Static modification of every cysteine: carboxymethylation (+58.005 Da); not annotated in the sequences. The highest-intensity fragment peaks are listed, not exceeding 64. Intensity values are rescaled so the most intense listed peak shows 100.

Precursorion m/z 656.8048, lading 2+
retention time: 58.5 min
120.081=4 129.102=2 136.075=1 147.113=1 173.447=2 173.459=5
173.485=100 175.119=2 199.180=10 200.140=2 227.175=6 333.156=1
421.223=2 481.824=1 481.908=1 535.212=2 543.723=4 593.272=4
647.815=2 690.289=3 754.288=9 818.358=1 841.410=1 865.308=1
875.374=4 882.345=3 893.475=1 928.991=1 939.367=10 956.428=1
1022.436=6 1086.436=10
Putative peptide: ILFGQCGDVM[Oxidation]R
Estimated confidence: very high
Modified residues: oxidation on M10; Elemental formula: C55H89N15O18S2; Cleavages seen: 7 of 10; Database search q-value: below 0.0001
Peak annotations:
175.119: y1
421.223: y3
593.272: y5
754.288: y6
882.345: y7
939.367: y8
1086.436: y9
543.723: y9++
227.175: b2
690.289: y6-CH4SO
875.374: y8-CH4SO
1022.436: y9-CH4SO
535.212: y9-NH3++
199.180: a2
333.156: FGQ internal
120.081: imm(F)

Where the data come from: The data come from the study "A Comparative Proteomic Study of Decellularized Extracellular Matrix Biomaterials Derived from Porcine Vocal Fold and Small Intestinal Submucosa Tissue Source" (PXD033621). The specimen is from Sus scrofa. Sample conditions: material: vocal fold; treatment: decellularized. The enzyme used for digestion was trypsin. Instrument = Orbitrap Fusion.